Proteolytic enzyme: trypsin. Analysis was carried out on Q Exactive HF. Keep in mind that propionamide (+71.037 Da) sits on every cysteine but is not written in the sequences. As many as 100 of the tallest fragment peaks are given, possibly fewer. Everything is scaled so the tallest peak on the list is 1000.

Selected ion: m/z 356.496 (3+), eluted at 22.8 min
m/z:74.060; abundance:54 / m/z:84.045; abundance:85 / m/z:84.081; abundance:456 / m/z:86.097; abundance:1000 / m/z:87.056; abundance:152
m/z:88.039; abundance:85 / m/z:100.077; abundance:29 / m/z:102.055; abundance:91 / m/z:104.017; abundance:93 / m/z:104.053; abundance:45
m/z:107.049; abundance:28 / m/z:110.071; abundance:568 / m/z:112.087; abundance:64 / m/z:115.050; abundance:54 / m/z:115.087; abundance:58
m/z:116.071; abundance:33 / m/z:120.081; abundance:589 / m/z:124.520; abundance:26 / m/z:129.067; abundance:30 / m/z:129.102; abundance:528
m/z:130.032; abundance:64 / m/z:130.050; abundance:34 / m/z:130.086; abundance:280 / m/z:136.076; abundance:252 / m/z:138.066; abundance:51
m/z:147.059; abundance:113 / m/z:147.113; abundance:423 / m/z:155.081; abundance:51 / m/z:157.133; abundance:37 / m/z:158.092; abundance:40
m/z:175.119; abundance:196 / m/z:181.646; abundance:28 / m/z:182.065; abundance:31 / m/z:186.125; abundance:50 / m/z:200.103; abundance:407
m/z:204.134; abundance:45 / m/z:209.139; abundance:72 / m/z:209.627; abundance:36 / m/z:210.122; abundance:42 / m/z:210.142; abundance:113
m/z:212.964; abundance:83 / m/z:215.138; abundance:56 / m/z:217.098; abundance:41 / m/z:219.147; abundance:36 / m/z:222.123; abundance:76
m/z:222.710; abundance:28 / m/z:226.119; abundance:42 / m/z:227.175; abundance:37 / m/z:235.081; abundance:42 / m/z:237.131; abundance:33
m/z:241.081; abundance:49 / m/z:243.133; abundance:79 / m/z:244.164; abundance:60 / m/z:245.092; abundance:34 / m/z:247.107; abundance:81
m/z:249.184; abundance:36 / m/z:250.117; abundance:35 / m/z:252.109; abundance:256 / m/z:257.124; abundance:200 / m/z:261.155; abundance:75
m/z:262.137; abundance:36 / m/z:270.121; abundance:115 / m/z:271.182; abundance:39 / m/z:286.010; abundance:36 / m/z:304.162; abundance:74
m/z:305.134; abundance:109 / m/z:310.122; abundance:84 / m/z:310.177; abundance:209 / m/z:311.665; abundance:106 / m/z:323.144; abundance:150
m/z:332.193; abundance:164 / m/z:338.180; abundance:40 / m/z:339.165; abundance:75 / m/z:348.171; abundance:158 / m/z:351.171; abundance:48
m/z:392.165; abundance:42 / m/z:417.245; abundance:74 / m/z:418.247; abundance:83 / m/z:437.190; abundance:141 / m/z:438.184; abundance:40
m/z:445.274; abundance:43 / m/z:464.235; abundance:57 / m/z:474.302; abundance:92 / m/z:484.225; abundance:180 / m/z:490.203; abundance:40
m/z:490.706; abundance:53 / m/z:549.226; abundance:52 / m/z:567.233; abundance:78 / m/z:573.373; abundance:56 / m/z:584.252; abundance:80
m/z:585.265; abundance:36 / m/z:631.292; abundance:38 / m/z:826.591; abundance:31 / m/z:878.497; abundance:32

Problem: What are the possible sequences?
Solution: HNANFCYK
Probability: 99%
Could also be: nothing close

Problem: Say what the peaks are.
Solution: 147.113 (y1), 74.060 (y1 2+), 310.177 (y2), 484.225 (y3), 631.292 (y4), 252.109 (b2), 323.144 (b3), 437.190 (b4), 584.252 (b5), 129.102 (y1-H2O), 130.086 (y1-NH3), 235.081 (b2-NH3), 305.134 (b3-H2O), 567.233 (b5-NH3), 84.081 (imm K-NH3), 87.056 (imm N), 110.071 (imm H), 120.081 (imm F), 136.076 (imm Y)

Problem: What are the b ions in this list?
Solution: b2, b3, b4 and b5.

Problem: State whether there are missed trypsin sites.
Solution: Zero missed sites.